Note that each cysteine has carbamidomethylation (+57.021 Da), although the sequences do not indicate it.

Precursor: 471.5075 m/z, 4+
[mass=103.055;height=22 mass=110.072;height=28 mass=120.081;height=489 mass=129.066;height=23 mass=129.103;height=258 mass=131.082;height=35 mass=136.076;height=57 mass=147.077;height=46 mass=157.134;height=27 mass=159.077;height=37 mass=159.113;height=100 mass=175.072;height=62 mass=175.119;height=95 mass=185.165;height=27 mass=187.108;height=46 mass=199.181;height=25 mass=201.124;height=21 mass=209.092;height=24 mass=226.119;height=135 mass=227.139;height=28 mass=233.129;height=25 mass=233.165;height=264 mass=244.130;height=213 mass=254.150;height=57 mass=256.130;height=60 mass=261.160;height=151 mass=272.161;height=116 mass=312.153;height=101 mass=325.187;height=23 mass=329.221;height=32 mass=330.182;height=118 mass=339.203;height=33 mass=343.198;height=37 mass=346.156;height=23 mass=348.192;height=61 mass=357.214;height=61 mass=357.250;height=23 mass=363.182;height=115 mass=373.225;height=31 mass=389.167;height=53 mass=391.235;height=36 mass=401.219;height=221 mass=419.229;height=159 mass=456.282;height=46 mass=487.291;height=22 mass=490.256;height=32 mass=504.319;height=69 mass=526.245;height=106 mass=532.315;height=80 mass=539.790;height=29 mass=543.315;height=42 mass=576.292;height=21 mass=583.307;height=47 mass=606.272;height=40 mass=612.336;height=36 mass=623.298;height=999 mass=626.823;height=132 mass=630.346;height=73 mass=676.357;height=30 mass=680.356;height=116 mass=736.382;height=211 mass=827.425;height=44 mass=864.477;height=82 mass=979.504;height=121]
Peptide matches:
#1 FLSAIVSSVDKIPYGMR (99%)
Chemical formula: C86H139N21O24S
Calculated monoisotopic mass: 1882.0023 Da
Mass error: -0.7 ppm
Explained intensity: 80%
Backbone bonds with an ion: 14 of 16
Source protein: Ras GTPase-activating-like protein IQGAP1 (IQGAP1, P46940)
Taxon: Homo sapiens
Neutral mass: 1882.001 Da
Assignments: Imm-F at 120.081, int(SA-CO) at 131.082, Imm-Y at 136.076, int(SS-CO) at 147.077, int(SA) at 159.077, int(VS-CO) at 159.113, int(SS) at 175.072, y1 at 175.119, int(VS) at 187.108, int(LS) at 201.124, a2 at 233.165, int(DK) at 244.130, int(LSA-H2O) at 254.150, b2 at 261.160, int(LSA) at 272.161, y5^2+ at 312.153, b3-H2O at 330.182, int(VDK) at 343.198, y3-NH3 at 346.156, b3 at 348.192, int(DKI) at 357.214, y3 at 363.182, int(SSVD) at 389.167, a4 at 391.235, b4-H2O at 401.219, b4 at 419.229, int(VDKI) at 456.282, y8^2+ at 490.256, a5 at 504.319, y4 at 526.245, b5 at 532.315, y9^2+ at 539.790, y10^2+ at 583.307, y5-NH3 at 606.272, y5 at 623.298, y11^2+ at 626.823, y12^2+ at 676.357, y6 at 736.382, y7 at 864.477, y8 at 979.504

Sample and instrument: Biological source: Homo sapiens. Proteolysis was carried out with trypsin. Peptides were fragmented with HCD.